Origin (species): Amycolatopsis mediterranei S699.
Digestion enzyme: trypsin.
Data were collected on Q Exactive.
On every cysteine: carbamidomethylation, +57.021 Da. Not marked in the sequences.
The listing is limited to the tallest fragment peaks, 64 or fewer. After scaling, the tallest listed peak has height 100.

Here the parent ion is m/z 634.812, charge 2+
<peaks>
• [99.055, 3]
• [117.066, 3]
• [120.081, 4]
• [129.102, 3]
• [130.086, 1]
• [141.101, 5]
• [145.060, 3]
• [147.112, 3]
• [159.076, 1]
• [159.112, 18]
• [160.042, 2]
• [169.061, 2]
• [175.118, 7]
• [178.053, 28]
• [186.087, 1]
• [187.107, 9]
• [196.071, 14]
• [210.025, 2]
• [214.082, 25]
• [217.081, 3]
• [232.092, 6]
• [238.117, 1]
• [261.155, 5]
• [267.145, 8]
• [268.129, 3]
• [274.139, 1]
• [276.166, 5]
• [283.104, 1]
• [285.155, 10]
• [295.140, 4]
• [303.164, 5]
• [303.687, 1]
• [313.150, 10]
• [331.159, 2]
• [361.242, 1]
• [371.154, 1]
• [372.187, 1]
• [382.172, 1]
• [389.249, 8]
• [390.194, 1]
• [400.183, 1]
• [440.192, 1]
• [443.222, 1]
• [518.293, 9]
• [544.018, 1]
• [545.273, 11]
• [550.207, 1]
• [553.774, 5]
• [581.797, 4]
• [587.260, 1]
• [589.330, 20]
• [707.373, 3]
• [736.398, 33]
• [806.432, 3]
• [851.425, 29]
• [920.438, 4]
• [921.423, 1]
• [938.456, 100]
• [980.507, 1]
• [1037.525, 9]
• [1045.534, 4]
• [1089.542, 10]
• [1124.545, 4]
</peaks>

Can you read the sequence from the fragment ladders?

For the precursor at m/z 634.812 in charge state 2+, the neutral mass is 1267.609 Da.

y series from the C-terminal end, starting value H2O + H+ (19.018):
y1 175.118: +156.100 = R
y2 276.166: +101.048 = T
y3 389.249: +113.083 = L/I
y4 518.293: +129.044 = E
y5 589.330: +71.037 = A
y6 736.398: +147.068 = F
y7 851.425: +115.027 = D
y8 938.456: +87.031 = S
y9 1037.525: +99.069 = V
Subtracting the last y ion from MH+: 231.09 = a gap, left open

b ladder from the N-terminus, baseline proton = 1.007:
b2 145.060: +144.053 = perhaps G + S (order unknown)
b3 232.092: +87.032 = S
b4 331.159: +99.067 = V

Sequence with mass gaps: [144.053]SVSDFAELTR. Mass does not tell L from I, so L stands for either.

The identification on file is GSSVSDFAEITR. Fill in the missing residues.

144.053 = GS (calculated 144.053)
Its calculated mass is 1267.604 Da, and the precursor gives 1267.609.

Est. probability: 0.99
Peak assignments: y1 = 175.118; y2 = 276.166; y3 = 389.249; y4 = 518.293; y5 = 589.330; y6 = 736.398; y7 = 851.425; y8 = 938.456; y9 = 1037.525; b2 = 145.060; b3 = 232.092; b4 = 331.159; y8-H2O = 920.438; y8-NH3 = 921.423; y10-H2O^2 = 553.774; b3-H2O = 214.082; b4-H2O = 313.150; b5-H2O = 400.183; a2 = 117.066; a4 = 303.164; SV-CO internal = 159.112; SV internal = 187.107; SSV internal = 274.139; imm F = 120.081